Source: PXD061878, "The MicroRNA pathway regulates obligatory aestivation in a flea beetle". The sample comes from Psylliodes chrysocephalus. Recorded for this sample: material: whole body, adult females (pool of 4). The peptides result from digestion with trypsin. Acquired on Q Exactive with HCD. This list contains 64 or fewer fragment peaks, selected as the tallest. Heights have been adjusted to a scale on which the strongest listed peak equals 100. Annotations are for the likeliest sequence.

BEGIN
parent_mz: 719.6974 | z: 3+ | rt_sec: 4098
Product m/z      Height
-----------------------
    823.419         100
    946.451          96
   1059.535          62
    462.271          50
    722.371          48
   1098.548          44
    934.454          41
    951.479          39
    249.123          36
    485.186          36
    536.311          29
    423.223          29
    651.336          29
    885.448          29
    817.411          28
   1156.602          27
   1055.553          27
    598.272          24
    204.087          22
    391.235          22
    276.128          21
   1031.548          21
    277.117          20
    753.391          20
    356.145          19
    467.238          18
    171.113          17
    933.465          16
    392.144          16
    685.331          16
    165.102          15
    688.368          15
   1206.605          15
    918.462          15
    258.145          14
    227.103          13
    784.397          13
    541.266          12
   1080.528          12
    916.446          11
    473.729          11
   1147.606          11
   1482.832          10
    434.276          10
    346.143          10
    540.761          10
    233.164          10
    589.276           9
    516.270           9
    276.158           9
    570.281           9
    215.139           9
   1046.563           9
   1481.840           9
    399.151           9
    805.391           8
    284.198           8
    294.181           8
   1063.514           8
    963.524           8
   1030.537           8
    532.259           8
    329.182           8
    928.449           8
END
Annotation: 276.158 [y2], 423.223 [y3], 536.311 [y4], 651.336 [y5], 722.371 [y6], 823.419 [y7], 951.479 [y8], 1098.548 [y9], 933.465 [y16 2+], 462.271 [b4], 688.368 [b6], 817.411 [b7], 946.451 [b8], 473.729 [b8 2+], 1059.535 [b9], 1206.605 [b10], 258.145 [y2-H2O], 934.454 [y8-NH3], 467.238 [y8-H2O 2+], 1080.528 [y9-H2O], 541.266 [y9-NH3 2+], 928.449 [b8-H2O], 434.276 [a4], 918.462 [a8], 1031.548 [a9], 227.103 [int PE], 249.123 [int FE-CO], 277.117 [int FE], 356.145 [int PEE], 485.186 [int PEEE], 598.272 [int PEEEI]
Match: KYGLPEEEIFQTADLFEK, 99%
Modifications: none; Precursor error: +1.2 ppm; Backbone bonds with an ion: 13 of 17; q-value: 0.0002; Protein: Calponin-homology (CH) domain-containing protein (PSYICH_LOCUS6428, A0A9P0CT23); Location: 76-93; Organism: Psylliodes chrysocephalus; Precursor neutral mass: 2156.070 Da
Probably mixed in: VALTGLTVAEYFR [z=2] - 171.113 [b2], 284.198 [b3], 685.331 [y5], 784.397 [y6], 885.448 [y7], 1055.553 [y9], 1156.602 [y10]